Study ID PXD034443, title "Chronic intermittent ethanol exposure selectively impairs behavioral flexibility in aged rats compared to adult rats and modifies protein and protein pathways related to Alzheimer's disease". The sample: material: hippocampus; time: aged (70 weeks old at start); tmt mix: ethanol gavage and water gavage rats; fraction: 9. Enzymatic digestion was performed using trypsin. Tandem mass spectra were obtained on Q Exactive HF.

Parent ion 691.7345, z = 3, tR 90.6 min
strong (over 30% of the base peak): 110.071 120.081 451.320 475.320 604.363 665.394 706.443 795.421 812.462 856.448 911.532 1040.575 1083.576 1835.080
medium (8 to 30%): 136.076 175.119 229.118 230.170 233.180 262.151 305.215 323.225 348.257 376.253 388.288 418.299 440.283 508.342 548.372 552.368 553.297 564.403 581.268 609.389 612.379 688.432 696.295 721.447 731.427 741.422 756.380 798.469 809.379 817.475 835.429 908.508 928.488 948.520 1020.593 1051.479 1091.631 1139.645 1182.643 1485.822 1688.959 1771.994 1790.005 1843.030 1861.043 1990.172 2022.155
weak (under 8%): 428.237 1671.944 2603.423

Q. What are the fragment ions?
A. 451.320 (y1), 552.368 (y2), 609.389 (y3), 706.443 (y4), 665.394 (b4), 812.462 (b5), 911.532 (b6), 1040.575 (b7), 1139.645 (b8), 688.432 (y4-H2O), 817.475 (y5-H2O), 120.081 (imm. F), 305.215 (cleaved tag)

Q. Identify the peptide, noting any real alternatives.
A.
* [TMTpro]-GFGVFVEVVEPGTK[TMTpro] 99%